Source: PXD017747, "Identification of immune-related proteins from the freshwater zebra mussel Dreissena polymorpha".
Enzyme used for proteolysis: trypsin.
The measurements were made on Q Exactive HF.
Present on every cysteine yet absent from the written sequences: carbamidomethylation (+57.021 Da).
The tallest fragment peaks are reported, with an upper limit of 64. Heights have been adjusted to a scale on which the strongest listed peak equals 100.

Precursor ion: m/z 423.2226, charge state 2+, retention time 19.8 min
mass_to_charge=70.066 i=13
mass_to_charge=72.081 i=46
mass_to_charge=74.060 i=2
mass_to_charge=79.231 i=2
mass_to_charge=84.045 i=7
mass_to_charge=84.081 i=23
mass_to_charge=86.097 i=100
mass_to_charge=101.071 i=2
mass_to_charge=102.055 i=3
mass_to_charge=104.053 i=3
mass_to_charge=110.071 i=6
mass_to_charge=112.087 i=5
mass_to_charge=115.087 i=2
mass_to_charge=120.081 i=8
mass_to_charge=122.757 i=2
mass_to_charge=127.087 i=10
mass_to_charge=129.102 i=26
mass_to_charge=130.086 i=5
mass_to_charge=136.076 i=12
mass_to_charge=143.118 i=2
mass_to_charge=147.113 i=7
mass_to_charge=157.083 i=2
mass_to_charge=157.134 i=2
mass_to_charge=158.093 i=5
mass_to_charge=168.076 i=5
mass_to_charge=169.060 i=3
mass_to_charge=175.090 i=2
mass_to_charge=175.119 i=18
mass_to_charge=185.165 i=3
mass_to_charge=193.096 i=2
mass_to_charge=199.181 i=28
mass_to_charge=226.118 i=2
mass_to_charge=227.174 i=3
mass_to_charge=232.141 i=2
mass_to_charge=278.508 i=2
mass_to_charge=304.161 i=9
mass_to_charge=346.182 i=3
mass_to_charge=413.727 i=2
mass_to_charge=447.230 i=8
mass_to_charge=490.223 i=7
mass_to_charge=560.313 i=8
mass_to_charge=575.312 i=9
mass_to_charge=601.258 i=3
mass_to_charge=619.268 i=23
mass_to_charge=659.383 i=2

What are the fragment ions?
175.12 = y1 +R, 304.16 = y2 +E, 490.22 = y4 +GE, 619.27 = y5 +E, 227.17 = b2 +LI, 158.09 = y1-17, 601.26 = y5-18, 199.18 = a2, 84.05 = imm E-18, 86.10 = imm L/I, 102.06 = imm E, 112.09 = imm R-17

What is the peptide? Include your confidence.
  LIEGEER (90%)
Likely also present: QGVLTNGR (2+), giving 232.14 = y2, 346.18 = y3, 447.23 = y4, 560.31 = y5, 659.38 = y6